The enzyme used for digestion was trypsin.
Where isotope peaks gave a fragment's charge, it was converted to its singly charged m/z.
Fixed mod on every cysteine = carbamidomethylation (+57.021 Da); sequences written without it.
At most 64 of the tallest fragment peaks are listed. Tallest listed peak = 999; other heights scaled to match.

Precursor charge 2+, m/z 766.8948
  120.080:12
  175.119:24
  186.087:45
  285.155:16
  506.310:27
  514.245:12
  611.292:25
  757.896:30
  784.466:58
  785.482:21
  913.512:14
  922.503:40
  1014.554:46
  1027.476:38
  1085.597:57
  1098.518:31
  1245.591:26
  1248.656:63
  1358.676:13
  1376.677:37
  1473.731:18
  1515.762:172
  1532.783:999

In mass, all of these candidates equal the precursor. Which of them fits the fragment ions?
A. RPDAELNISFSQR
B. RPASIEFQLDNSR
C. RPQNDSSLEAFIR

C
Matched b and y ions per candidate: 3 for A, 3 for B and 10 for C.

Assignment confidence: firm
Interpreted peaks:
175.119 y_1
506.310 y_4
922.503 y_8
1376.677 y_12
611.292 b_5
1027.476 b_9
514.245 b_9++
1098.518 b_10
1245.591 b_11
1358.676 b_12
757.896 parent-H2O++
1532.783 parent
120.080 imm(F)